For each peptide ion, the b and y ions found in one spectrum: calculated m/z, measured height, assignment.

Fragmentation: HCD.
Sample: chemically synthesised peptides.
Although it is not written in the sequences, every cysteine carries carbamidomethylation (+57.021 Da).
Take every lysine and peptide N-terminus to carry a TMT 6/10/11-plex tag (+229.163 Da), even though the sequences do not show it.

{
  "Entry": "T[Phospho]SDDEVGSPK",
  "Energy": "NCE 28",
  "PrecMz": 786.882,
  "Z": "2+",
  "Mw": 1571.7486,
  "ions": [[376.2757, 26, "y1"], [411.1842, 44, "b1"], [473.3285, 100, "y2"], [560.3605, 9, "y3"], [613.2432, 32, "b3"], [617.3820, 58, "y4"], [716.4504, 32, "y5"], [728.2701, 40, "b4"], [845.4930, 52, "y6"], [857.3127, 20, "b5"], [956.3812, 18, "b6"], [960.5200, 44, "y7"], [1013.4026, 11, "b7"], [1100.4347, 12, "b8"], [1162.5789, 50, "y9"]]
}

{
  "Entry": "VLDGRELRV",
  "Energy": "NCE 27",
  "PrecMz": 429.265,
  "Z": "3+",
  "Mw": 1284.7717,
  "ions": [[329.2386, 2, "b1"], [365.2219, 100, "y6(2+)"], [385.7397, 1, "b5(2+)"], [387.2714, 2, "y3"], [442.3227, 2, "b2"], [450.2610, 2, "b6(2+)"], [516.3140, 2, "y4"], [557.3496, 40, "b3"]]
}

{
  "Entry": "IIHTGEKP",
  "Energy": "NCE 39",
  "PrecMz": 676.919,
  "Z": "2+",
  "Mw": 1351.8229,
  "ions": [[343.2543, 100, "b1"], [449.2532, 11, "y6(2+)"], [456.3383, 63, "b2"], [473.3285, 40, "y2"], [593.3973, 28, "b3"], [602.3711, 5, "y3"], [619.3871, 45, "b7(2+)"], [659.3926, 34, "y4"], [694.4449, 15, "b4"], [760.4402, 46, "y5"], [880.5090, 21, "b6"], [897.4991, 53, "y6"], [1010.5832, 23, "y7"]]
}

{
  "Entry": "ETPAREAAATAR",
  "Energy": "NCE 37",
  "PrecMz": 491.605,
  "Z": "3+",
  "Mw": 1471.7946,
  "ions": [[175.1190, 100, "y1"], [246.1561, 4, "y2"], [347.2037, 14, "y3"], [359.2128, 24, "b1"], [392.7294, 22, "b5(2+)"], [418.2408, 34, "y4"], [423.2330, 7, "y8(2+)"], [457.2507, 11, "b6(2+)"], [460.2605, 78, "b2"], [489.2780, 56, "y5"], [492.7692, 12, "b7(2+)"], [507.2780, 24, "y10(2+)"], [528.2878, 39, "b8(2+)"], [557.8018, 46, "y11(2+)"], [560.3151, 58, "y6"], [563.8063, 49, "b9(2+)"], [614.3302, 62, "b10(2+)"], [628.3503, 38, "b4"], [649.8488, 44, "b11(2+)"], [689.3577, 59, "y7"]]
}

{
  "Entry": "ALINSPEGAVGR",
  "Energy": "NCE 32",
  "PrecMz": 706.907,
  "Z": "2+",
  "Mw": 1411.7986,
  "ions": [[175.1190, 35, "y1"], [232.1404, 10, "y2"], [301.2073, 91, "b1"], [331.2088, 6, "y3"], [402.2459, 4, "y4"], [414.2914, 100, "b2"], [459.2674, 80, "y5"], [527.3754, 64, "b3"], [588.3100, 2, "y6"], [641.4184, 52, "b4"], [685.3628, 51, "y7"], [728.4504, 64, "b5"], [772.3948, 36, "y8"], [886.4377, 90, "y9"], [954.5458, 45, "b7"], [999.5218, 76, "y10"], [1011.5672, 15, "b8"], [1082.6044, 37, "b9"], [1112.6058, 72, "y11"], [1181.6727, 15, "b10"], [1238.6942, 21, "b11"]]
}

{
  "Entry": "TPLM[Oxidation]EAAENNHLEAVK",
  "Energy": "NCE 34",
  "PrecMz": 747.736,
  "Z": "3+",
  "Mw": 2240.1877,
  "ions": [[331.2179, 47, "b1"], [376.2757, 51, "y1"], [463.2870, 18, "y6(2+)"], [475.3441, 31, "y2"], [520.3085, 5, "y7(2+)"], [541.3547, 11, "b3"], [546.3813, 51, "y3"], [577.3300, 6, "y8(2+)"], [641.8513, 3, "y9(2+)"], [675.4238, 100, "y4"], [688.3901, 4, "b4"], [712.8884, 4, "y11(2+)"], [783.8928, 4, "b12(2+)"], [788.5079, 57, "y5"], [817.4327, 10, "b5"], [848.4141, 7, "b13(2+)"], [883.9327, 4, "b14(2+)"], [888.4698, 8, "b6"], [925.5668, 9, "y6"], [955.9958, 3, "y15(2+)"], [959.5070, 5, "b7"], [1039.6097, 2, "y7"], [1088.5496, 5, "b8"], [1153.6527, 3, "y8"], [1202.5924, 4, "b9"], [1282.6953, 3, "y9"], [1316.6354, 10, "b10"]]
}

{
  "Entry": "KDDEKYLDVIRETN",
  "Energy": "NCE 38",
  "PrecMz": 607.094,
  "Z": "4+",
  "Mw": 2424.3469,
  "ions": [[133.0608, 14, "y1"], [234.1084, 5, "y2"], [294.2177, 9, "b1(2+)"], [351.7312, 40, "b2(2+)"], [409.2446, 56, "b3(2+)"], [435.2657, 8, "b5(3+)"], [473.7659, 9, "b4(2+)"], [489.6201, 12, "b6(3+)"], [519.2521, 3, "y4"], [527.3148, 9, "b7(3+)"], [565.6571, 100, "b8(3+)"], [587.4281, 4, "b1"], [598.6799, 30, "b9(3+)"], [632.3362, 5, "y5"], [636.3746, 12, "b10(3+)"], [652.3949, 2, "b5(2+)"], [702.4550, 2, "b2"], [731.4046, 18, "y6"], [740.4221, 5, "y10(2+)"], [804.9434, 8, "y11(2+)"], [817.4820, 4, "b3"], [846.4316, 7, "y7"], [847.9821, 6, "b8(2+)"], [862.4568, 4, "y12(2+)"], [897.5162, 4, "b9(2+)"], [959.5156, 3, "y8"], [1122.5790, 3, "y9"]]
}

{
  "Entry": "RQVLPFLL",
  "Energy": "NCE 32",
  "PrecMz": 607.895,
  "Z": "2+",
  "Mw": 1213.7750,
  "ions": [[132.1019, 6, "y1"], [245.1860, 27, "y2"], [363.7448, 18, "b4(2+)"], [386.2713, 3, "b1"], [412.2712, 40, "b5(2+)"], [485.8054, 100, "b6(2+)"], [489.3072, 19, "y4"], [542.3475, 99, "b7(2+)"], [613.3983, 6, "b3"], [726.4824, 32, "b4"], [970.6036, 32, "b6"], [1083.6876, 7, "b7"]]
}

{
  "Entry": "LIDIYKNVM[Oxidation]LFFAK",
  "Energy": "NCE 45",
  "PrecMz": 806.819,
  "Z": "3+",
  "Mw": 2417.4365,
  "ions": [[343.2543, 53, "b1"], [376.2757, 37, "y1"], [447.3128, 24, "y2"], [456.3383, 21, "b2"], [571.3653, 100, "b3"], [594.3813, 24, "y3"], [602.8889, 10, "b6(2+)"], [659.9104, 26, "b7(2+)"], [684.4493, 24, "b4"], [709.4446, 12, "b8(2+)"], [741.4497, 19, "y4"], [847.5127, 19, "b5"], [854.5338, 10, "y5"], [1318.8135, 3, "b7"]]
}

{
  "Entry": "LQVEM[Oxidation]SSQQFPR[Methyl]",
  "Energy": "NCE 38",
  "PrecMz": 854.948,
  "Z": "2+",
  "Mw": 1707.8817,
  "ions": [[189.1346, 21, "y1"], [286.1874, 31, "y2"], [343.2543, 96, "b1"], [433.2558, 11, "y3"], [471.3128, 100, "b2"], [561.3143, 7, "y4"], [570.3813, 50, "b3"], [689.3729, 10, "y5"], [699.4238, 56, "b4"], [776.4050, 29, "y6"], [846.4592, 14, "b5"], [863.4370, 26, "y7"], [933.4913, 5, "b6"], [1020.5233, 4, "b7"], [1139.5150, 2, "y9"], [1148.5819, 4, "b8"], [1276.6405, 4, "b9"], [1366.6420, 3, "y11"]]
}

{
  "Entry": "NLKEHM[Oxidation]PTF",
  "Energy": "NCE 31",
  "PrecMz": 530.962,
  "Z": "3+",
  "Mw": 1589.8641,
  "ions": [[166.0863, 5, "y1"], [267.1339, 9, "y2"], [364.1867, 24, "y3"], [407.7812, 5, "b3(2+)"], [472.3025, 34, "b4(2+)"], [511.2221, 2, "y4"], [540.8319, 100, "b5(2+)"], [614.3496, 59, "b6(2+)"], [943.5977, 1, "b4"]]
}

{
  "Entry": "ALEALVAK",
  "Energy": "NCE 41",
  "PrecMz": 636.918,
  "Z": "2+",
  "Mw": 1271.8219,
  "ions": [[301.2073, 88, "b1"], [376.2757, 60, "y1"], [414.2914, 45, "b2"], [447.3128, 72, "y2"], [543.3340, 94, "b3"], [546.3813, 51, "y3"], [614.3711, 100, "b4"], [659.4653, 32, "y4"], [727.4551, 100, "b5"], [730.5024, 38, "y5"], [826.5236, 54, "b6"], [859.5450, 24, "y6"], [897.5607, 21, "b7"], [972.6291, 18, "y7"]]
}

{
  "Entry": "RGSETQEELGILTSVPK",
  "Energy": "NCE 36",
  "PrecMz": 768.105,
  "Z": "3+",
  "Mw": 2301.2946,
  "ions": [[237.1679, 5, "y2(2+)"], [376.2757, 13, "y1"], [386.2713, 1, "b1"], [444.7405, 3, "b6(2+)"], [473.3285, 100, "y2"], [509.2618, 10, "b7(2+)"], [572.3969, 7, "y3"], [573.7831, 30, "b8(2+)"], [630.3251, 13, "b9(2+)"], [658.8358, 58, "b10(2+)"], [659.4290, 7, "y4"], [715.3779, 21, "b11(2+)"], [760.4766, 20, "y5"], [771.9199, 10, "b12(2+)"], [822.4437, 3, "b13(2+)"], [865.9597, 1, "b14(2+)"], [873.5607, 11, "y6"], [888.4736, 1, "b6"], [1017.5162, 3, "b7"], [1043.6663, 3, "y8"], [1146.5588, 8, "b8"], [1259.6429, 2, "b9"], [1316.6644, 14, "b10"], [1429.7484, 4, "b11"]]
}

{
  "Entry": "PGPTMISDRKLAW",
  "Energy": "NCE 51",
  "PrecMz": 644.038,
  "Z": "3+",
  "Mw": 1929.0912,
  "ions": [[205.0972, 34, "y1"], [276.1343, 10, "y2"], [327.2230, 5, "b1"], [384.2444, 100, "b2"], [451.7923, 8, "y5(2+)"], [582.3448, 61, "b4"], [592.8184, 2, "b9(2+)"], [713.3854, 24, "b5"], [746.4763, 13, "y4"], [826.4694, 4, "b6"], [902.5773, 7, "y5"], [1028.5284, 6, "b8"], [1104.6364, 2, "y7"], [1184.6295, 3, "b9"]]
}